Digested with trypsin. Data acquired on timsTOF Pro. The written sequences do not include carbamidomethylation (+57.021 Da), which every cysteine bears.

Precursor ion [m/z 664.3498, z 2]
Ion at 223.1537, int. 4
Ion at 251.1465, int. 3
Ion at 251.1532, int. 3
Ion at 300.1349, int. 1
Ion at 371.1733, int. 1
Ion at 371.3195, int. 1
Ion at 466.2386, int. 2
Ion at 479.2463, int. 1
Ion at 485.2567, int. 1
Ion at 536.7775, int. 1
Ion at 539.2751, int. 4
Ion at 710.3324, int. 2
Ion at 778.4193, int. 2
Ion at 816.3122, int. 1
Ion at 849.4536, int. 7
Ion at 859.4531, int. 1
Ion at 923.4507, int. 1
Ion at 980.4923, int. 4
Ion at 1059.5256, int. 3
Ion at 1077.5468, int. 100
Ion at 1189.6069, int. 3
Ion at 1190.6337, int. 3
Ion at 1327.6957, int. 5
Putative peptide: HIPMAALQSGFR
ID confidence: 0.99
Modifications: none
Precursor error: -1.2 ppm
Source protein: Vitellogenin-like (LOC113039913, A0A6P6J7D4)
Observed mass: 1326.685 Da
Peak identities: 1077.5468 -> y10, 849.4536 -> y8, 1327.6957 -> p, 980.4923 -> y9, 223.1537 -> a2, 539.2751 -> y10(2+), 251.1532 -> b2, 1190.6337 -> y11, 1059.5256 -> y10-H2O, 466.2386 -> y4, 778.4193 -> y7, 300.1349 -> internal PMA, 371.1733 -> internal PMAA, 479.2463 -> b4